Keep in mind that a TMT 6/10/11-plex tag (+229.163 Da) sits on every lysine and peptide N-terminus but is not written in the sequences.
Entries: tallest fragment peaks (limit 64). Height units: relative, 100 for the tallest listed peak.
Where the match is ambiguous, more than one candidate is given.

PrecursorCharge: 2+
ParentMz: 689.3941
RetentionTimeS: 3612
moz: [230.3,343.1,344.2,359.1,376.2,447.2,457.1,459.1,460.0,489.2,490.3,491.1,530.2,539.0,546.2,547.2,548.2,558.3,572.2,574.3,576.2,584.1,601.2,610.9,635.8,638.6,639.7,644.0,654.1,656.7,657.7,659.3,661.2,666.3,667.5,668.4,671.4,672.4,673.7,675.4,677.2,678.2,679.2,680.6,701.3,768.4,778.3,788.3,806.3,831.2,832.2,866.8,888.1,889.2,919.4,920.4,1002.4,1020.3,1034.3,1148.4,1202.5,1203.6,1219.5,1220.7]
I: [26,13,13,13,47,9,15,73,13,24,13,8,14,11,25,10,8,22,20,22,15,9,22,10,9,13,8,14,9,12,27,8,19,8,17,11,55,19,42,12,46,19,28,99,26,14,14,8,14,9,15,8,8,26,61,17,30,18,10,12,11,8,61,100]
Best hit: NDLEMGIK (confidence 99%)
PTMs: only the fixed ones; Theoretical neutral mass: 1376.7739 Da; Error: -0.2 ppm; Bond coverage: 7 of 7; From protein: Target of EGR1 protein 1 (TOE1, Q96GM8); Taxon: Homo sapiens; Precursor neutral mass: 1376.774 Da
Fragment matches: precursor-H2O++ 680.6; b2 459.1; y6 919.4; y1 376.2; y4 677.2; b7 1002.4; b6 889.2; b4 701.3; y3 546.2; y2 489.2; b3 572.2; y4 isotope 678.2; y6 isotope 920.4; b5 832.2; y5 806.3; y1-NH3 359.1; b2 isotope 460.0; y7 1034.3; y3 isotope 547.2; y5-H2O 788.3

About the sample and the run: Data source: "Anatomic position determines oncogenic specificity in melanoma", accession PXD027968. Organism(s): Homo sapiens. The sample: strain: WM3918; material: melanoma cells; genotype: CRKL overexpression; extract: anti-V5 immunoprecipitation; multiplexed groups: V5-tagged CRKL bait (6 replicates) and untagged CRKL control (5 replicates). The proteins were cleaved with trypsin. For these measurements the instrument was Orbitrap Fusion Lumos and fragmentation was done by CID. Fragments were measured at unit resolution, so match them within 0.5 m/z.